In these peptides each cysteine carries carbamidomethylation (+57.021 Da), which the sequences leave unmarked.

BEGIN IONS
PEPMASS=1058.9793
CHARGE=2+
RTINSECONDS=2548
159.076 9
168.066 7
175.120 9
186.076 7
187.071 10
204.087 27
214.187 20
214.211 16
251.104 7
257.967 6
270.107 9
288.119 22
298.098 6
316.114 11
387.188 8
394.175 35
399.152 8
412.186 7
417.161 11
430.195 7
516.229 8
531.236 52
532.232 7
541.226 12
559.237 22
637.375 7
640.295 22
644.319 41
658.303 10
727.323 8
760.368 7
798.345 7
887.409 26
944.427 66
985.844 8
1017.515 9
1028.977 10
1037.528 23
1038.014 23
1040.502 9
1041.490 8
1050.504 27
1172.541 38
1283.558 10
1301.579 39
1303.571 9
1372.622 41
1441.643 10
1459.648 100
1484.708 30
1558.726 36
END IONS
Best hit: AATGEEVSAEDLGGADLHCSK - confident
PTMs: only the fixed ones
Elemental formula: C85H137N25O36S
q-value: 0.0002
Protein match: methylcrotonoyl-CoA carboxylase (DPMN_115868, A0A9D4QTR7)
Precursor neutral mass: 2115.944 Da
Order taken from the database: A1-E5, D11-L12, G14-D16, C19-K21
Peak identities: internal-TG (159.076) | internal-GE (187.071) | internal-TGE-H2O (270.107) | internal-TGE (288.119) | internal-HC (298.098) | internal-GEE (316.114) | internal-EVSA (387.188) | y3 (394.175) | b5-H2O (412.186) | internal-TGEE (417.161) | b5 (430.195) | y4 (531.236) | b6-H2O (541.226) | b6 (559.237) | b7-H2O (640.295) | y5 (644.319) | b7 (658.303) | b8-H2O (727.323) | y8 (887.409) | y9 (944.427) | y11 (1172.541) | y12-H2O (1283.558) | y12 (1301.579) | y13 (1372.622) | y14-H2O (1441.643) | y14 (1459.648) | y15 (1558.726)

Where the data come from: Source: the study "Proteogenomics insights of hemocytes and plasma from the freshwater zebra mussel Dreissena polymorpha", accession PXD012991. Sample: Dreissena polymorpha. Proteogenomic study of zebra mussel hemolymph combining RNA-seq-derived protein databases with shotgun proteomics to discover immune proteins in hemocytes and plasma. Four hemolymph-derived protein samples were analysed. The digest was prepared with trypsin. Mass spectrometer used: Q Exactive.